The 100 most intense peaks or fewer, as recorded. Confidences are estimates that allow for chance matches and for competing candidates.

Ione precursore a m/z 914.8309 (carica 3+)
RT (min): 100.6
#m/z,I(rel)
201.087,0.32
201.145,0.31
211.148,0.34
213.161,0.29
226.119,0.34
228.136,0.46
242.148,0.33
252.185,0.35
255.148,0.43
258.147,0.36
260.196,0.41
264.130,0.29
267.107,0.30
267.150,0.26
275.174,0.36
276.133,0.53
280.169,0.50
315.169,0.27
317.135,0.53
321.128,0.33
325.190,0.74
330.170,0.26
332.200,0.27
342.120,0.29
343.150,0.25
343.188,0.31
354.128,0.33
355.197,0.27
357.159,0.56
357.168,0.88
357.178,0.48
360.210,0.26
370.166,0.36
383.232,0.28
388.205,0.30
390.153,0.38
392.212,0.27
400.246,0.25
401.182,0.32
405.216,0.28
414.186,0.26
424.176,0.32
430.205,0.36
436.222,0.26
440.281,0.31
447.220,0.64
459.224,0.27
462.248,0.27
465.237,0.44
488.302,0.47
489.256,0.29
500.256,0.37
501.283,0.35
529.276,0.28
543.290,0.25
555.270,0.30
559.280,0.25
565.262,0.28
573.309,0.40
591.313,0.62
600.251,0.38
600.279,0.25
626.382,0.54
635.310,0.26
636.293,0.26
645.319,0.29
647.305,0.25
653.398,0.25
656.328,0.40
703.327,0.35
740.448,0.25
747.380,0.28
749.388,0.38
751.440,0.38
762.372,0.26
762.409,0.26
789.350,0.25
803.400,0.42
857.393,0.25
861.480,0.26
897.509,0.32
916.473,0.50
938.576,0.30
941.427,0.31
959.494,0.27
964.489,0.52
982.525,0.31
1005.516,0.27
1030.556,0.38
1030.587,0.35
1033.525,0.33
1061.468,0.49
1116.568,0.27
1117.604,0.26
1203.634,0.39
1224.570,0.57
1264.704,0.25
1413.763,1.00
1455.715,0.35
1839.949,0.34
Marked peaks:
- 392.212: y4
- 555.270: y5 +Y
- 656.328: y6 +T
- 803.400: y7 +F
- 916.473: y8 +I
- 1116.568: y10 +IS
- 1203.634: y11 +S
- 1413.763: y13 +PL
- 213.161: b2 +VL
- 440.281: b4 +VQ
- 626.382: b6 +VS
- 1030.587: b10
Possible identities:
1. VLVQVSYAIGVAEPLSISIFTYGTSK [90%]
PTMs: none
Error: -6.7 ppm
Intensity explained: 14%
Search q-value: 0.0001
Protein: S-adenosylmethionine synthase isoform type-1 (Mat1a, P13444)
Location: 315-340
Order taken from the database: V1-L2, V3-Q4, V5-S6, Y7-G10, V11-E13, P14-L15, I17-S18, G23-K26

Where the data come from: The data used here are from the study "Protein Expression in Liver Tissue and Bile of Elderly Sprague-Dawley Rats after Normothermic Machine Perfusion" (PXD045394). The sample was taken from Rattus norvegicus. Experimental condition: strain: Sprague-Dawley; material: liver tissue. The digesting enzyme was trypsin. Instrument for these spectra: impact II.